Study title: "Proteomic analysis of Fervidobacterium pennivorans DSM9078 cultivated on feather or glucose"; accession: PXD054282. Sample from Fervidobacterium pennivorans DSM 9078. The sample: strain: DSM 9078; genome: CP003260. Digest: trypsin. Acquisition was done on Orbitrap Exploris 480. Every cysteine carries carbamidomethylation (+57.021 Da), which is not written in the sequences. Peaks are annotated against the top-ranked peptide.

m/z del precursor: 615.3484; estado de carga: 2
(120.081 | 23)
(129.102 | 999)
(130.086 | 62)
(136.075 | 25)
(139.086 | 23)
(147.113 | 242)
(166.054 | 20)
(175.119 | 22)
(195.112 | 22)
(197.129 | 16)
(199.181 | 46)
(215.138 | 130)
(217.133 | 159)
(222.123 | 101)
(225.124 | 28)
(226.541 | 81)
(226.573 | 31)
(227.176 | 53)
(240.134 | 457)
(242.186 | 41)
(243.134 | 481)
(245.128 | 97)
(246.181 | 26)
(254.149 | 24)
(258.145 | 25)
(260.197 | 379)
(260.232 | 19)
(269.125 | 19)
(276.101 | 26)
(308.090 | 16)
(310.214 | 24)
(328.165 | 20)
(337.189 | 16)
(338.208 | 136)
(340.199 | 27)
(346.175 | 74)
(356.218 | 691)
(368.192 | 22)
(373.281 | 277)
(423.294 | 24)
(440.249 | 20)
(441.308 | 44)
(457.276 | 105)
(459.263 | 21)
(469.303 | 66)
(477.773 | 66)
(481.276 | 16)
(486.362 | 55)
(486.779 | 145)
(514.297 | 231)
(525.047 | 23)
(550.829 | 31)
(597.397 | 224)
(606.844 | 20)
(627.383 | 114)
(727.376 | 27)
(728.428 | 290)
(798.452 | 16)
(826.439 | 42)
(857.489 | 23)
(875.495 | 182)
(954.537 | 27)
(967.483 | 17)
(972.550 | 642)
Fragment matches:
147.113	y1
246.181	y2
457.276	y4
514.297	y5
627.383	y6
728.428	y7
875.495	y8
972.550	y9
486.779	y9++
550.829	y10++
258.145	b2
129.102	y1-H2O
130.086	y1-NH3
440.249	y4-NH3
857.489	y8-H2O
954.537	y9-H2O
477.773	y9-H2O++
240.134	b2-H2O
337.189	b3-H2O
967.483	b9-NH3
269.125	internal GPN
328.165	internal PFT-H2O
346.175	internal PFT
368.192	internal GPNV
459.263	internal PFTL
120.081	F immonium
Leading candidate: EKPFTLGPNVK (firm)
Modified residues: none
Mass error: +0.5 ppm
Share of listed intensity explained: 52%
Cleavages seen: 9 of 10
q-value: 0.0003
Taxon: Fervidobacterium pennivorans
Measured neutral mass: 1228.682 Da
Order not shown by the fragments: P8-N9